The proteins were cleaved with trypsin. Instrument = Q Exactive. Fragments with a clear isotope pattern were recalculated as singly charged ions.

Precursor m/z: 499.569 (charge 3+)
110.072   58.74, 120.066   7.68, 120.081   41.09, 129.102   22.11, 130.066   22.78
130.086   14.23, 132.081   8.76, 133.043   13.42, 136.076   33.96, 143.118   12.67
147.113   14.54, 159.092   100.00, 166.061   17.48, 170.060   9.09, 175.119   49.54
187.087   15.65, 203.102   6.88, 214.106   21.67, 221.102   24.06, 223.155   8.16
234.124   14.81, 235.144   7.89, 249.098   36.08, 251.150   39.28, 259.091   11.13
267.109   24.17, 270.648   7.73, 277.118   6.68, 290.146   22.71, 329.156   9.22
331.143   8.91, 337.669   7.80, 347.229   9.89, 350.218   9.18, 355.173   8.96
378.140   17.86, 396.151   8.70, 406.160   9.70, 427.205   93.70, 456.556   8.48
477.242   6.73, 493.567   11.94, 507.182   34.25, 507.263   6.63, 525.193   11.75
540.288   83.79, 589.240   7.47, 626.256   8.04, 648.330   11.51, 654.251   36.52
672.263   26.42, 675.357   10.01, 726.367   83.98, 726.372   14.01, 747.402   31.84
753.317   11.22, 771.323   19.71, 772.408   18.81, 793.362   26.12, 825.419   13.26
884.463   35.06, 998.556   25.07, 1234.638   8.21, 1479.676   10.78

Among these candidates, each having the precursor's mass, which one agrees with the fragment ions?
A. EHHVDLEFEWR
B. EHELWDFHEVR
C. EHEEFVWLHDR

Choose C, EHEEFVWLHDR.

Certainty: 0.99
Identified fragments:
| m/z | ion |
|---|---|
| 110.072 | Imm-H |
| 120.081 | Imm-F |
| 159.092 | Imm-W |
| 175.119 | y1 |
| 214.106 | y3++ |
| 223.155 | int(LH-CO) |
| 249.098 | b2-H2O |
| 251.150 | int(LH) |
| 259.091 | int(EE) |
| 267.109 | b2 |
| 270.648 | y4++ |
| 277.118 | int(EF) |
| 290.146 | y2 |
| 355.173 | y5-NH3++ |
| 378.140 | b3-H2O |
| 396.151 | b3 |
| 406.160 | int(EEF) |
| 427.205 | y3 |
| 456.556 | y10+++ |
| 493.567 | precursor-H2O+++ |
| 507.182 | b4-H2O |
| 525.193 | b4 |
| 540.288 | y4 |
| 654.251 | b5-H2O |
| 672.263 | b5 |
| 726.367 | y5 |
| 753.317 | b6-H2O |
| 771.323 | b6 |